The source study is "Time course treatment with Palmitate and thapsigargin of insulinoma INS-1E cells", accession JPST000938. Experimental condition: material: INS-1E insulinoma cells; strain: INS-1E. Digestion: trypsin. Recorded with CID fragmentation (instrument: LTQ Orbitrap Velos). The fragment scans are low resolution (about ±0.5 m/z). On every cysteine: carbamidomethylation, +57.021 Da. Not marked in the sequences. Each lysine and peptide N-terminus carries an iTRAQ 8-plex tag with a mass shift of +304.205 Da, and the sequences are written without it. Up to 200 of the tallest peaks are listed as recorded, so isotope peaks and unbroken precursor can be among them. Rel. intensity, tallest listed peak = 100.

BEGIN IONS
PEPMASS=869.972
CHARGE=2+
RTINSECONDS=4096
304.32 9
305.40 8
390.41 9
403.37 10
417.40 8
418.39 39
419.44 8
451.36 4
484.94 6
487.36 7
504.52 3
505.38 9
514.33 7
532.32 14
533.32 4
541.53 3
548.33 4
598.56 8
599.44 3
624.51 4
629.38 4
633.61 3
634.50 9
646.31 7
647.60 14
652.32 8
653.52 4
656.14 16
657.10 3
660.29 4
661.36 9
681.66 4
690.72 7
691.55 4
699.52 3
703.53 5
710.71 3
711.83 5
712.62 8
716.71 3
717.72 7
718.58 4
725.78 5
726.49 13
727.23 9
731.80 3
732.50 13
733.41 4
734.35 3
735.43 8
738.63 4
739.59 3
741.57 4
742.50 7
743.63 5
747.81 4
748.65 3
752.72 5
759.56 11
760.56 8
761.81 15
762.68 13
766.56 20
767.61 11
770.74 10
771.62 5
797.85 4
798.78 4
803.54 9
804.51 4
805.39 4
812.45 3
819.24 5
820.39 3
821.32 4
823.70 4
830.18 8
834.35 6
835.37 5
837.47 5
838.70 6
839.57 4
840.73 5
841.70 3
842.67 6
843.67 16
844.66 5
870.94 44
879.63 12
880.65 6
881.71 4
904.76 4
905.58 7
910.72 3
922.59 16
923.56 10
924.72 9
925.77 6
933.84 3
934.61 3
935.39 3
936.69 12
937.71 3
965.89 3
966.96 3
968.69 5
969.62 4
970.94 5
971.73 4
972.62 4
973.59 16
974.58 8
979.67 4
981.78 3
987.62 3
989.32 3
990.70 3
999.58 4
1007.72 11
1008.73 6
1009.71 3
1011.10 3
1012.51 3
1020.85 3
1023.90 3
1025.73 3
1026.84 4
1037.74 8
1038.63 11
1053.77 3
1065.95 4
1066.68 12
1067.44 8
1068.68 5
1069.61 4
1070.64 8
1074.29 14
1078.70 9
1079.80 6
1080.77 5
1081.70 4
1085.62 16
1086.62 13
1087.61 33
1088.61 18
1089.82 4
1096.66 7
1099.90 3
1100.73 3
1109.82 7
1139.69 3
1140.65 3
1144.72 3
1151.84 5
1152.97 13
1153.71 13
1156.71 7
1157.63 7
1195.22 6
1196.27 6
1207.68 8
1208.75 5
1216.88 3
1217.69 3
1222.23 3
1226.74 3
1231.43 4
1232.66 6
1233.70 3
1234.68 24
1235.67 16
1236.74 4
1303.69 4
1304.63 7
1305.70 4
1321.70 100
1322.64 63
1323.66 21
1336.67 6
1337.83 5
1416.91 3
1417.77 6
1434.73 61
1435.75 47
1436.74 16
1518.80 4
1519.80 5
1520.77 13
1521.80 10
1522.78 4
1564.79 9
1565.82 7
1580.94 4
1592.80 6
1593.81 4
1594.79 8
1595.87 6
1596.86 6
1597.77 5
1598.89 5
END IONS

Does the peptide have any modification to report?
No.

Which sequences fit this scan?
ISFNLGAAEEVER
Confidence: 0.90
Competing matches: none

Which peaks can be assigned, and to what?
y2	304.32
a1	390.41
y3	403.37
b1	418.39
b1 13C	419.44
b2	505.38
y4-H2O	514.33
y4	532.32
y4 13C	533.32
a3	624.51
b3-H2O	634.50
b3 or y12-H2O++	652.32
y5	661.36
y6	732.50
y6 13C	733.41
b4	766.56
b4 13C	767.61
y7	803.54
y7 13C	804.51
b5	879.63
b5 13C	880.65
b6	936.69
b6 13C	937.71
y9	973.59
y9 13C	974.58
b7	1007.72
b7 13C	1008.73
b8	1078.70
b8 13C	1079.80
y10	1087.61
y10 13C	1088.61
b9	1207.68
b9 13C	1208.75
y11-NH3	1217.69
y11	1234.68
y11 13C	1235.67
y12-H2O	1303.69
y12-NH3	1304.63
y12-NH3 13C	1305.70
y12	1321.70
y12 13C	1322.64
b12	1564.79
b12 13C	1565.82

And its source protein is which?
Phosphatase and actin regulator 1 (Phactr1, P62024, Rattus norvegicus), residues 77 to 89.